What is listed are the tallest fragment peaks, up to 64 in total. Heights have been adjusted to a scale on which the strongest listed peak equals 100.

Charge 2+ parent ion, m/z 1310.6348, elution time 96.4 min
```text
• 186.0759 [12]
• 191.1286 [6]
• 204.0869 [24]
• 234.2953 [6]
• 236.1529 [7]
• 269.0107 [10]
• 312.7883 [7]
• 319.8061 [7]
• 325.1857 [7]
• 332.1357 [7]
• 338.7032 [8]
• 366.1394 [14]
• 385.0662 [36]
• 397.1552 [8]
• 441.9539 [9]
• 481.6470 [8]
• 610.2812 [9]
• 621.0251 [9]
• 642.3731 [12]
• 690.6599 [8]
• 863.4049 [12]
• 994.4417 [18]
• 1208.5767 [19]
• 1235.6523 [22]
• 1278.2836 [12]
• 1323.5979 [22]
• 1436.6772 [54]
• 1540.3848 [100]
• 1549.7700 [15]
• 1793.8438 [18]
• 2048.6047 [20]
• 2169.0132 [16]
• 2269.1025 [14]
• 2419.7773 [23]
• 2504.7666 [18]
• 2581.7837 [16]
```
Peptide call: EIQEQTVDQIIDTIMTWNEGTR
Probability: 90%
Elemental formula: C111H178N30O41S | Mass error: +2.4 ppm | Matched intensity: 25% | Bond coverage: 6 of 21 | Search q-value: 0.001 | Protein: UvrABC system protein A (uvrA, A0A0B7GW84) | Protein positions: 138-159 | Precursor neutral mass: 2619.255 Da | Order not fixed by the main ion series: E1-Q9, T13-I14, T16-R22
Labelled peaks:
863.40	y7+
994.44	y8+
1208.58	y10+
1323.60	y11+
1436.68	y12+
1549.77	y13+
610.28	b5-H2O+

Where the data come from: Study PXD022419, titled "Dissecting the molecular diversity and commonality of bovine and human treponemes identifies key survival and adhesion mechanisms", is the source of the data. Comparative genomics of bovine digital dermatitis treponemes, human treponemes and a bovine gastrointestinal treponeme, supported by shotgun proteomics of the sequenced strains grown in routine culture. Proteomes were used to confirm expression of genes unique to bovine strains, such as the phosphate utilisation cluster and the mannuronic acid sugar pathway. Recorded for this sample: organism: Treponema phagedenis; material: cell pellet. Digestion: trypsin. Tandem mass spectra were obtained on Q Exactive.